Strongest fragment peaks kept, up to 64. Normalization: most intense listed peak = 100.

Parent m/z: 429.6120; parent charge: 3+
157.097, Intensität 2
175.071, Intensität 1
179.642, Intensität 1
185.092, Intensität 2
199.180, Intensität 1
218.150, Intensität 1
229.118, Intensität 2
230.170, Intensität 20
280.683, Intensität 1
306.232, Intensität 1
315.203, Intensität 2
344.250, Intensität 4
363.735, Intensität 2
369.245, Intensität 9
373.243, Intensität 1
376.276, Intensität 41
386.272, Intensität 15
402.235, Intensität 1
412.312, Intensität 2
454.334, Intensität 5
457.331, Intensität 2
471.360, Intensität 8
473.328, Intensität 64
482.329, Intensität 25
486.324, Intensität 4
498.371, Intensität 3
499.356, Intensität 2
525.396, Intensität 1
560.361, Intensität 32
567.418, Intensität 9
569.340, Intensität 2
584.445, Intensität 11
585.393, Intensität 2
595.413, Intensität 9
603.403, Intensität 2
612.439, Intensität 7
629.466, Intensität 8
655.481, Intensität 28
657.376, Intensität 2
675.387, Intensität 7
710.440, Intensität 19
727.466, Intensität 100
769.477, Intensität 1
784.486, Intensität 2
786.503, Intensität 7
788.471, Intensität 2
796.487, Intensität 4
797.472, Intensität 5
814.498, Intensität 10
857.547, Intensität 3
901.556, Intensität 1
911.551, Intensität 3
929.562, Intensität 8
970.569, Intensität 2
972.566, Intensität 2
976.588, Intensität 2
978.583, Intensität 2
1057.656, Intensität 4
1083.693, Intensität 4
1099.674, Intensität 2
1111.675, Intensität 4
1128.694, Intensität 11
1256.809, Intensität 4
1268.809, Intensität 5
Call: [TMT6plex]-RLIDSPK[TMT6plex]
Conf.: confident
Mods: a TMT 6/10/11-plex tag on the N-terminus and a TMT 6/10/11-plex tag on K7 | Calculated monoisotopic mass: 1285.8124 Da | Matched intensity: 73% | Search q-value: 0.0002 | Source protein: 2,3-bisphosphoglycerate-independent phosphoglycerate mutase (gpmI, P64269) | Location: 352-358 | Order not shown by the fragments: none
Ion assignments:
157.097: int(SP-CO)
185.092: int(SP)
229.118: int(ID)
230.170: tag ion
280.683: y3++
376.276: y1
386.272: b1
471.360: a2
473.328: y2
482.329: b2-NH3
499.356: b2
560.361: y3
584.445: a3
595.413: b3-NH3
612.439: b3
657.376: y4-H2O
675.387: y4
710.440: b4-NH3
727.466: b4
786.503: a5
788.471: y5
796.487: b5-H2O
797.472: b5-NH3
814.498: b5
901.556: y6
911.551: b6

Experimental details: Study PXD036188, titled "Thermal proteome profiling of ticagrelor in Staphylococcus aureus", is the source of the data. The biological source of the sample is Staphylococcus aureus. For digestion, trypsin was used. The peptides were measured on Q Exactive.